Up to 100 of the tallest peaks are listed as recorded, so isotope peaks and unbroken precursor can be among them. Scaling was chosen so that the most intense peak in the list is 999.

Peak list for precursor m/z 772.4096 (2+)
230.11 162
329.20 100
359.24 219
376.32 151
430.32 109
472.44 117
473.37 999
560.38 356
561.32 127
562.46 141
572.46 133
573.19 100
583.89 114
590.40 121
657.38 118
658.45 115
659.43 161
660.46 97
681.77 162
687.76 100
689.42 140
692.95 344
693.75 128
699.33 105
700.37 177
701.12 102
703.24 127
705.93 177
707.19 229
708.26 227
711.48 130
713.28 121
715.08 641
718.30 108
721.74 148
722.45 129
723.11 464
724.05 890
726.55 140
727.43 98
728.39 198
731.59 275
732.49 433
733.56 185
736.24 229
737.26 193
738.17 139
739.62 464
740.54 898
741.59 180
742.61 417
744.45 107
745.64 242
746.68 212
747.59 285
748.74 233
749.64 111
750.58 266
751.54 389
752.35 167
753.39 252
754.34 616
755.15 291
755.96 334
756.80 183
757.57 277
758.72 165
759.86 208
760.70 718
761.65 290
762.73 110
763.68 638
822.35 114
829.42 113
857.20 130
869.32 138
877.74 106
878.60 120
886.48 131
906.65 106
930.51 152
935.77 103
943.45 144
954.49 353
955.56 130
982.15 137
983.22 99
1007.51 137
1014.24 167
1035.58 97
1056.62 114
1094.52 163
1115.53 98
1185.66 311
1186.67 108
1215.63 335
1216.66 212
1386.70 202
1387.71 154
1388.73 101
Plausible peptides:
1) [+229.1629]-VTC[+57.0215]PAQGLESRP - 99%
Modified residues: a TMT 6/10/11-plex tag on the N-terminus and carbamidomethylation on C3
Formula: C62[13C]4H111N18[15N]O21S
Explained intensity: 23%
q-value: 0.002
Measured neutral mass: 1542.805 Da
Order taken from the database: P4-Q6, S10-R11
Marked peaks: {"359.24": "y3", "954.49": "y9", "1215.63": "y11", "329.20": "b1", "430.32": "b2", "590.40": "b3", "886.48": "b6", "943.45": "b7", "1056.62": "b8", "1185.66": "b9", "715.08": "b11^2", "572.46": "b3-H2O", "740.54": "b5-H2O", "562.46": "a3", "659.43": "a4", "763.68": "p-H2O^2", "741.59": "b5-H2O M+1", "955.56": "y9 M+1", "1186.67": "b9 M+1", "1216.66": "y11 M+1"}

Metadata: The material is from Homo sapiens. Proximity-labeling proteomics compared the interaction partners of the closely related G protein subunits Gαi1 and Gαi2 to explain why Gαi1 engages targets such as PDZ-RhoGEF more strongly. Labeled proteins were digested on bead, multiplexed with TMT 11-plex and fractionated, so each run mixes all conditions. Protein cleavage by trypsin. Which instrument and fragmentation? Orbitrap Fusion and CID. Fragment masses are of low resolution, good to about 0.5 m/z.